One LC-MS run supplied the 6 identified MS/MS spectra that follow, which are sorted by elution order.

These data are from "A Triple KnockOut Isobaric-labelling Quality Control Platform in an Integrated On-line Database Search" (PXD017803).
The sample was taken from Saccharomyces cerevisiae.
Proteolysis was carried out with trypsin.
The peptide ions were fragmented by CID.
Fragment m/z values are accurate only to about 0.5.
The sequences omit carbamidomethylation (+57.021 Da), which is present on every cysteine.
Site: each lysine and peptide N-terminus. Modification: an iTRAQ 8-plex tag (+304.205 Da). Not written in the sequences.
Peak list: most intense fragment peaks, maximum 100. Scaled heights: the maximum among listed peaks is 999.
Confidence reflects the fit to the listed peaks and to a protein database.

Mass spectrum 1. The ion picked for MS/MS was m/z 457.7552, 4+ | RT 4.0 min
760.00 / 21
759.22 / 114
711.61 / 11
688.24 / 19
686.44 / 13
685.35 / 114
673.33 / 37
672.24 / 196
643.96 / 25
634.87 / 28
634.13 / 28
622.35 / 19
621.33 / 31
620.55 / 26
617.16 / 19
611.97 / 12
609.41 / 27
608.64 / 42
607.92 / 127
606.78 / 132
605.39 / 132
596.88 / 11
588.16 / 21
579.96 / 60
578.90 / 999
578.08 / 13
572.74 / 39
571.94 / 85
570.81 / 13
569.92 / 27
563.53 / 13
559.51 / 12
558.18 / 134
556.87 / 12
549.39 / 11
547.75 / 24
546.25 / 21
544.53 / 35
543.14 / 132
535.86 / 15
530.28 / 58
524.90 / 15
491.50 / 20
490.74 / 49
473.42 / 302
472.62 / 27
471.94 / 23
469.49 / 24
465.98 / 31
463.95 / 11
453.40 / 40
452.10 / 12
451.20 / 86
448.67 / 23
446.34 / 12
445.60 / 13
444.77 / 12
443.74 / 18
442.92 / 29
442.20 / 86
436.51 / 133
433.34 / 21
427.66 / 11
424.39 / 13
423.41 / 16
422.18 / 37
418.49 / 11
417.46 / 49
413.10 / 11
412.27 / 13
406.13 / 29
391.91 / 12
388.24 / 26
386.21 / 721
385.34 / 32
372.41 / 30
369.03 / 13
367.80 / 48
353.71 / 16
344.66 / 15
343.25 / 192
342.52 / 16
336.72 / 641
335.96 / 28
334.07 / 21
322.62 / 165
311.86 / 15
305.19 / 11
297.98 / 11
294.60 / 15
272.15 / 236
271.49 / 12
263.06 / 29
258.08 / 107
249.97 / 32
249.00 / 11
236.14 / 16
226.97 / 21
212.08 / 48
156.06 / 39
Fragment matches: y1+ +K 451.20, y2+ +H 588.16, y3+ +P 685.35, y3++ 343.25, y5++ +PY 473.42, y6++ +N 530.28, y7++ +P 578.90, y7+++ 386.21, b1+ +T 406.13, b2+ +H 543.14, b2++ 272.15, b3+ +E 672.24, b3++ 336.72, b5++ +PN 442.20, y1+ iso1 452.10, b3+ iso1 673.33, y3+ iso1 686.44
Call: THEPNPYPHK - very strong

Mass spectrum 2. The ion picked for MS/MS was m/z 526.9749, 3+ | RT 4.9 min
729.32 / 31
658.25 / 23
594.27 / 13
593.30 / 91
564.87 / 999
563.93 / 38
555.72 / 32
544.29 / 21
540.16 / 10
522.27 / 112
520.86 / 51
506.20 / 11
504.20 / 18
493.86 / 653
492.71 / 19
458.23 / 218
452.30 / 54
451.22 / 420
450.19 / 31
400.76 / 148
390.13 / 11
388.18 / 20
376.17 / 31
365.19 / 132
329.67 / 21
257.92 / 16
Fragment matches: y1+ +K 451.22, y2+ +A 522.27, y3+ +A 593.30, b1+ +A 376.17, b3+ +PA 544.29, b5+ +GG 658.25, b6+ +A 729.32, b6++ 365.19, b7++ +A 400.76, b8++ +D 458.23, b9++ +A 493.86, b11++ +AA 564.87, b11-H2O++ 555.72, y3+ iso1 594.27
Call: APAGGAADAAAK - very strong

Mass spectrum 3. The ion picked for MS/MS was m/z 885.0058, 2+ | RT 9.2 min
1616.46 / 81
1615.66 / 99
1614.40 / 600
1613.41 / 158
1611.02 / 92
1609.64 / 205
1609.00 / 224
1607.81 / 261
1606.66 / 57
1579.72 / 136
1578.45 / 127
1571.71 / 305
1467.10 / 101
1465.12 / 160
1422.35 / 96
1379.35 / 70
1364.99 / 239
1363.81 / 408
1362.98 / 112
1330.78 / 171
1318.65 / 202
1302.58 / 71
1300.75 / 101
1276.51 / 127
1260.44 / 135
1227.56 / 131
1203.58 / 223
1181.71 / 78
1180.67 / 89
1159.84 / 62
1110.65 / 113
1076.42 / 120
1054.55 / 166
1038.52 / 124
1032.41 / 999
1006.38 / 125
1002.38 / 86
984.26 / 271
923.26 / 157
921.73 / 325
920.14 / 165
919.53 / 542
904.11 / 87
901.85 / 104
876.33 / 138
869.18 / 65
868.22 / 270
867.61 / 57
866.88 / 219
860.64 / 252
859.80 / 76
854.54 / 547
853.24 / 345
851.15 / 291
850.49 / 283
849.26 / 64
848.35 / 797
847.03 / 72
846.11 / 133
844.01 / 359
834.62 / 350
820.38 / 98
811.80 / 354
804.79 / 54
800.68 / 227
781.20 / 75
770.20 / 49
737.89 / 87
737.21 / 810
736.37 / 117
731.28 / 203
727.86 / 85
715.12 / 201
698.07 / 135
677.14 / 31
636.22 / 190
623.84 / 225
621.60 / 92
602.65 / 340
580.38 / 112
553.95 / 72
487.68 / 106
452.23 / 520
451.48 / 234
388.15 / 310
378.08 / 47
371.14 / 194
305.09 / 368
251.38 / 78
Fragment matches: y1+ +K 451.48, y4+ +GND 737.21, y5+ +L 850.49, y6+ +A 921.73, y9+ +NQI 1276.51, y10+ +S 1363.81, b5+ 848.35, b6+ +A 919.53, b7+ +L 1032.41, b9+ +GN 1203.58, b10+ +D 1318.65, b10-H2O+ 1300.75, a1+ 378.08, precursor-H2O++ 876.33, b5+ iso1 849.26, y10+ iso1 1364.99
Call: TSNQIALGNDK - very strong

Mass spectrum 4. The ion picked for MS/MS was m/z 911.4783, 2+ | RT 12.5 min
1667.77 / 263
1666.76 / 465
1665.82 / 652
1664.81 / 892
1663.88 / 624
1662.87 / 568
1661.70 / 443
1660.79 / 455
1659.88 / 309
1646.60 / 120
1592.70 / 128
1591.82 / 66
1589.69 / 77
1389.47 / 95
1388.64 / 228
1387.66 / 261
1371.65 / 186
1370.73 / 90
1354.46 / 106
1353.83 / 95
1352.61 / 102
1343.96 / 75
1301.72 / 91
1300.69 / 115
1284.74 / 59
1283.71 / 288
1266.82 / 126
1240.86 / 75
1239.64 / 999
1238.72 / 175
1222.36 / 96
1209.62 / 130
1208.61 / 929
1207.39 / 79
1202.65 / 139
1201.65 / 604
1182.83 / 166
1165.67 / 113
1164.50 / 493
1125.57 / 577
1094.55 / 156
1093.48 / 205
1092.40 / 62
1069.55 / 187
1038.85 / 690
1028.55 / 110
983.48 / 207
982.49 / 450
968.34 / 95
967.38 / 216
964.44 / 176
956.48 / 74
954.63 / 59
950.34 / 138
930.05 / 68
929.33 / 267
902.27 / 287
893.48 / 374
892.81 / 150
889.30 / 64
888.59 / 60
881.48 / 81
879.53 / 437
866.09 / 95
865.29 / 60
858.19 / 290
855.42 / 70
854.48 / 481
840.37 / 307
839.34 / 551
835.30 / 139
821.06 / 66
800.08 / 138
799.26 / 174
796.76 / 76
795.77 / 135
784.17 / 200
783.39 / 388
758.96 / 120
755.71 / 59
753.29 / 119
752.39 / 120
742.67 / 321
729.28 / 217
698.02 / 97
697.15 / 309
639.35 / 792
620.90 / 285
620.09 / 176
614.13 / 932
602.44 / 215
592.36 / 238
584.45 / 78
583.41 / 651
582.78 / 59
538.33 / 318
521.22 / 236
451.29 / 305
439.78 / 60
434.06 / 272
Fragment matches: y1+ +K 451.29, y2+ +Y 614.13, y3+ +D 729.28, y5+ +AE 929.33, y6+ +V 1028.55, y7+ +P 1125.57, y8+ +N 1239.64, b2+ +YD 583.41, b3+ +N 697.15, b5+ +PV 893.48, b6+ +A 964.44, b7+ +E 1093.48, b8+ +D 1208.61, b9+ +Y 1371.65, y9+ or b9-NH3+ 1354.46, precursor-H2O++ 902.27, b2+ iso1 584.45, b3+ iso1 698.02, b7+ iso1 1094.55, b8+ iso1 1209.62
Call: YDNPVAEDYK - very strong

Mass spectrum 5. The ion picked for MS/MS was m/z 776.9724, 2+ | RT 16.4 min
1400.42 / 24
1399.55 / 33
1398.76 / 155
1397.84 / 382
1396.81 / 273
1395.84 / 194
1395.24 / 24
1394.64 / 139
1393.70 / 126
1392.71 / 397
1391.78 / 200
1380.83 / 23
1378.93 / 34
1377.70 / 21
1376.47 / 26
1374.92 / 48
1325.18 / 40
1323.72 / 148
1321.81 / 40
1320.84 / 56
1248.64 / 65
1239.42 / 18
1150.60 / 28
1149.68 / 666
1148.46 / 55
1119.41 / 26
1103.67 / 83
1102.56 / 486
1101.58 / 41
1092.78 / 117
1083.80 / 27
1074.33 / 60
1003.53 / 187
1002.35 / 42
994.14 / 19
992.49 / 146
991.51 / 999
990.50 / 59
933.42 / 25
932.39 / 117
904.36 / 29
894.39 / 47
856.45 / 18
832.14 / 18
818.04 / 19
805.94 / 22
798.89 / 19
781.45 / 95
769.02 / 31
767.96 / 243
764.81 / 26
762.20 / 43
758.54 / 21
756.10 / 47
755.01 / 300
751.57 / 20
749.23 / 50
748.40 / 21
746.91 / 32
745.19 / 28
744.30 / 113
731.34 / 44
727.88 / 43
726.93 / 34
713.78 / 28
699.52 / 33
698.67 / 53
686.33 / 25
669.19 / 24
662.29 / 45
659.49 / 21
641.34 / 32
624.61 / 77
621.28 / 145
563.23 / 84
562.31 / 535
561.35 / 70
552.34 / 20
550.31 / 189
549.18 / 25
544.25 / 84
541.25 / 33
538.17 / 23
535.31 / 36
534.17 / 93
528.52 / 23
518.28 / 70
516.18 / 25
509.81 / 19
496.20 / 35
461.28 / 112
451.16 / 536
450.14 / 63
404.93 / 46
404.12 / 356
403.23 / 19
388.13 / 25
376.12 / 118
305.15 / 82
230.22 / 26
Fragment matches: y1+ +K 451.16, y2+ +V 550.31, y3+ +A 621.28, y4+ +C 781.45, y5+ +I 894.39, y6+ +P 991.51, y7+ +T 1092.78, y8+ +G 1149.68, b1+ +V 404.12, b2+ +G 461.28, b3+ +T 562.31, b4+ +P 659.49, b6+ +IC 932.39, b7+ +A 1003.53, b8+ +V 1102.56, b3-H2O+ 544.25, b4-H2O+ 641.34, a1+ 376.12, a3+ 534.17, precursor-H2O++ 767.96, b1+ iso1 404.93, b3+ iso1 563.23, b6+ iso1 933.42, y6+ iso1 992.49, b8+ iso1 1103.67, y8+ iso1 1150.60
Call: VGTPICAVK - very strong

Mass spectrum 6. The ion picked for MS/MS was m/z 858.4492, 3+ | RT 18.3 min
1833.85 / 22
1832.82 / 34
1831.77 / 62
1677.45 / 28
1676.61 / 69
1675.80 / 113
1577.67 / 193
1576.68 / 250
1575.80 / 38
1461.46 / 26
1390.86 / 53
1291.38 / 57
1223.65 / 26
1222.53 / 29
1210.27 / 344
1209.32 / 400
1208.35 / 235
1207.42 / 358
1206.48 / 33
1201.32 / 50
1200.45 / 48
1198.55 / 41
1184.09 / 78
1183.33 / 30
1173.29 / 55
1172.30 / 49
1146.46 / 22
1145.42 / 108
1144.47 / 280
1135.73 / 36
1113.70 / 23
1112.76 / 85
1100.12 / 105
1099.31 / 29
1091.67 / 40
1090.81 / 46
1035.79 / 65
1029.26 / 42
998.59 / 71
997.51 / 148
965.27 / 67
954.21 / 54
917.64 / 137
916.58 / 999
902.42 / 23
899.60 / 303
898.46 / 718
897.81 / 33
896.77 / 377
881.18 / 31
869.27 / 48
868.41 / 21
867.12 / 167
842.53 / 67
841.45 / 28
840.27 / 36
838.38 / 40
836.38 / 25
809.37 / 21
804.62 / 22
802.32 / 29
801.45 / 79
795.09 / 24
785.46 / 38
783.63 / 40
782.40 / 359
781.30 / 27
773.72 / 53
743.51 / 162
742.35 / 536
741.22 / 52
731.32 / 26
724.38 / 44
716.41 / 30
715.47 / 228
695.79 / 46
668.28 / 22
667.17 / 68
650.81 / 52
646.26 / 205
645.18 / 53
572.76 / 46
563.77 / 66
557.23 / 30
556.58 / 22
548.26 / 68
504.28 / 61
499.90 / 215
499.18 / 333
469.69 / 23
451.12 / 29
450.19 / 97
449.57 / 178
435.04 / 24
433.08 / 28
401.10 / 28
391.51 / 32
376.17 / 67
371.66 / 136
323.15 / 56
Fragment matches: y2+ +PK 548.26, y4+ +PP 742.35, y4++ 371.66, y8++ 563.77, b8++ 650.81, b13+ 1831.77, b13++ 916.58, b9-H2O++ 715.47, a6+ 997.51, b12++ or y13-H2O++ 867.12, y4+ iso1 743.51, b13+ iso1 1832.82
Call: RAQYDSCDFVADVPPPK - very strong